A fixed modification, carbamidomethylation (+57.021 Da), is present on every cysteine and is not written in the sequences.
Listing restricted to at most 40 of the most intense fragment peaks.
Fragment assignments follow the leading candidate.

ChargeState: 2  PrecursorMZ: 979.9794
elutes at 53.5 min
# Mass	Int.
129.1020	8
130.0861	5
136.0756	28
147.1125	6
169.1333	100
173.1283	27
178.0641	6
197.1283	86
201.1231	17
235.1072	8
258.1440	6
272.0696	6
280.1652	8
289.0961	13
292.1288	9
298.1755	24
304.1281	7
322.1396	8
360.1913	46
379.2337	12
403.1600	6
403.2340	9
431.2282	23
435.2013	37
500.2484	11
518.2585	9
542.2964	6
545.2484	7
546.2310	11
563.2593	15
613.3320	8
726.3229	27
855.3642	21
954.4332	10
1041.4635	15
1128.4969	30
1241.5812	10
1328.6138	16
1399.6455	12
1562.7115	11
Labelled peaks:
147.1125	y(1) +K
435.2013	y(3) +CQ
563.2593	y(4) +Q
726.3229	y(5) +Y
855.3642	y(6) +E
954.4332	y(7) +V
1041.4635	y(8) +S
1128.4969	y(9) +S
1241.5812	y(10) +L
1328.6138	y(11) +S
1399.6455	y(12) +A
1562.7115	y(13) +Y
201.1231	b(2) +SL
298.1755	b(3) +P
129.1020	y(1)-H2O
130.0861	y(1)-NH3
258.1440	y(2)-NH3
545.2484	y(4)-H2O
546.2310	y(4)-NH3
280.1652	b(3)-H2O
379.2337	b(4)-H2O
542.2964	b(5)-H2O
613.3320	b(6)-H2O
173.1283	a(2)
169.1333	internal-PV-CO
197.1283	internal-PV
235.1072	internal-YA
289.0961	internal-QC
292.1288	internal-YQ
304.1281	internal-YAS-H2O
322.1396	internal-YAS
360.1913	internal-PVY
431.2282	internal-PVYA
518.2585	internal-PVYAS
136.0756	imm Y
Likeliest peptide: SLPVYASLSSVEYQCQK
Posterior probability: 0.99
Mods: only the fixed ones
Mass error: -0.7 ppm
Intensity explained: 95%
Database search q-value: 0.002
Stretches of unproven order: S1-L2, C15-Q16

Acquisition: The sample under study is from Mus musculus. The study used heparin affinity proteomics to identify heparin-binding proteins in pancreas and plasma of normal mice and mice with caerulein-induced acute pancreatitis. This dataset covers the heparin-bound fraction of plasma from normal mice and mice with acute pancreatitis. The peptides result from digestion with trypsin. Which instrument? Q Exactive.